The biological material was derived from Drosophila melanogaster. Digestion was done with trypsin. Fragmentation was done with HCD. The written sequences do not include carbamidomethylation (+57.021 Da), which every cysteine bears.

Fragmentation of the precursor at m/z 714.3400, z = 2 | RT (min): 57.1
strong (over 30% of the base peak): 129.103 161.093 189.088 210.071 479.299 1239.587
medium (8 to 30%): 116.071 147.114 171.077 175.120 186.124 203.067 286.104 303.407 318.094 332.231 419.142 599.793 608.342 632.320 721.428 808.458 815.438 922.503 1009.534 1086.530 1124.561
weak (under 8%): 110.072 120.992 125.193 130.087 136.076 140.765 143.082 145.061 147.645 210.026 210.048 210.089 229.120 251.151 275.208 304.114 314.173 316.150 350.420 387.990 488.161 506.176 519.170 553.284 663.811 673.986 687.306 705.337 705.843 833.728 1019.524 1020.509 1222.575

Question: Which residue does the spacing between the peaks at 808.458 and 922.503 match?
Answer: The spacing comes out at 114.045. That corresponds to asparagine (N), residue mass 114.043.

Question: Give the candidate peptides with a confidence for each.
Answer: TSDDSNSIEFGKK, 99%

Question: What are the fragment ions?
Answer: 129.103 y_1-H2O; 130.087 y_1-NH3; 147.114 y_1; 161.093 a_2; 171.077 b_2-H2O; 186.124 int GK; 189.088 b_2; 203.067 int SD; 275.208 y_2; 286.104 b_3-H2O; 304.114 b_3; 318.094 int SDD; 332.231 y_3; 419.142 b_4; 479.299 y_4; 488.161 b_5-H2O; 506.176 b_5; 608.342 y_5; 663.811 y_12^2; 705.337 precursor-H2O^2; 705.843 precursor-H2O^2 iso1; 721.428 y_6; 808.458 y_7; 922.503 y_8; 1009.534 y_9; 1124.561 y_10; 1239.587 y_11

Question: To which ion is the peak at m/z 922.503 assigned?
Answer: That peak, m/z 922.503, is y_8: the last 8 residues (NSIEFGKK), charge 1+.

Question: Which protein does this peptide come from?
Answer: Delta-1-pyrroline-5-carboxylate synthase (P5CS, Q9VNW6), residues 275 to 287.

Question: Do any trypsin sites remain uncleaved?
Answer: Missed cleavage count: 1; located after K12.

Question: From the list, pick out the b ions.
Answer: b2, b3, b4 and b5.